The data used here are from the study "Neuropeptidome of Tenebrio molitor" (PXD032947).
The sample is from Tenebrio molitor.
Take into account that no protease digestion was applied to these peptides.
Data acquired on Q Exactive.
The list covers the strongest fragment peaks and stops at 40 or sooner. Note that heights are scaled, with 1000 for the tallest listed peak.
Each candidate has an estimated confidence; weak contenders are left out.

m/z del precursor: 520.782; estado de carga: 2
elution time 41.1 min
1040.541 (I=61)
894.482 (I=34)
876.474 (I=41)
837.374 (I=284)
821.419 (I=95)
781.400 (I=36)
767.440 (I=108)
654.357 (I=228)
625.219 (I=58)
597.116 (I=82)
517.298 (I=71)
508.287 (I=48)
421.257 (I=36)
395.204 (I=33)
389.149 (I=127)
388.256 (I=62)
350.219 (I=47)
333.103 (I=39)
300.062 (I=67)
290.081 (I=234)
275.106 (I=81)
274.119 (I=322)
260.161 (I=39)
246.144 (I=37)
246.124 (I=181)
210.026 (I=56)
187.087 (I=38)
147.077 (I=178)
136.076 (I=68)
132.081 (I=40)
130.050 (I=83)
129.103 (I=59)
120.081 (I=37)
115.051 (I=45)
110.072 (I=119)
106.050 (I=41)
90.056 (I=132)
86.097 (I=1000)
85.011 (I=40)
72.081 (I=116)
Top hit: SWIHEKLQ (0.99)
PTMs: none; Formula: C48H73N13O13; Cleavages seen: 6 of 7; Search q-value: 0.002; Protein's organism: Tenebrio molitor; Measured neutral mass: 1039.549 Da; Stretches of unproven order: S1-W2
Identified fragments: 86.10 -> L/I immonium, 274.12 -> b2, 654.36 -> y5, 246.12 -> a2, 147.08 -> y1, 110.07 -> H immonium, 767.44 -> y6, 130.05 -> y1-NH3, 517.30 -> y4, 388.26 -> y3, 508.29 -> internal IHEK, 876.47 -> b7-H2O, 260.16 -> y2, 781.40 -> b6, 894.48 -> b7, 395.20 -> internal HEK